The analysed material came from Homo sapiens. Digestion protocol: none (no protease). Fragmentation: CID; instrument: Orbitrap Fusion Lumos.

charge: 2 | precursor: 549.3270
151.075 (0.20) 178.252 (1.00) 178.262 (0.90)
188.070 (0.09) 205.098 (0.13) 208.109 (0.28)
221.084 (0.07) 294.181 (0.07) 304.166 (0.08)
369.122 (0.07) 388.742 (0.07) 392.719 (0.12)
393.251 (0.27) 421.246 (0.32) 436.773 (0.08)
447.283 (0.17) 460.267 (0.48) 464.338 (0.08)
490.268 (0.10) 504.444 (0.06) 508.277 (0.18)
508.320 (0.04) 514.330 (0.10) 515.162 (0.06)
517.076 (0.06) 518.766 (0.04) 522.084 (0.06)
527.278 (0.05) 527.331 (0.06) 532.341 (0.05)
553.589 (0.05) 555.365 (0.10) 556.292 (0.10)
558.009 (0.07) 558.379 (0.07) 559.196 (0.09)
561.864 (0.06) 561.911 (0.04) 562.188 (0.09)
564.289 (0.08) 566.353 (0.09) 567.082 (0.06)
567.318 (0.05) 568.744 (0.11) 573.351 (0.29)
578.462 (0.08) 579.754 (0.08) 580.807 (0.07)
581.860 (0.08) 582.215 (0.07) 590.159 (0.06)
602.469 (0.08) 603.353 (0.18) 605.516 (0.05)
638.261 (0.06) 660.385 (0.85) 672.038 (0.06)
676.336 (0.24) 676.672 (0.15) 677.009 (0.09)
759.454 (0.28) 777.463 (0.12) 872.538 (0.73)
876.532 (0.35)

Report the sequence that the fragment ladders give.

The neutral mass is 1096.639 Da for the 2+ precursor at m/z 549.3270.

y ladder, read from the C-terminal end, beginning with water plus a proton (19.018):
y1 205.098: +186.080 = W
y2 304.166: +99.068 = V
y3 460.267: +156.101 = R
y4 573.351: +113.084 = L/I
y5 660.385: +87.034 = S
y6 759.454: +99.069 = V
y7 872.538: +113.084 = L/I
Last y ion to whole peptide (MH+): 225.11 = a gap (could be P + Q, in either order)

That gives <gap 225.11>LVSLRVW; these steps do not settle the rest. Any L could be I.

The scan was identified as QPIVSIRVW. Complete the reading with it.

The gap of 225.11 is QP, calculated 225.111.
Calculated mass 1096.639 Da; observed 1096.639 Da.

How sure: very strong, 99%
Identified fragments: 660.385 y_5, 872.538 y_7, 460.267 y_3, 876.532 b_8-NH3, 421.246 b_4-NH3, 573.351 y_4, 208.109 b_2-H2O, 759.454 y_6, 508.277 b_5-NH3, 447.283 b_8^2, 205.098 y_1, 777.463 b_7-NH3, 436.773 y_7^2, 304.166 y_2, 388.742 b_7-H2O^2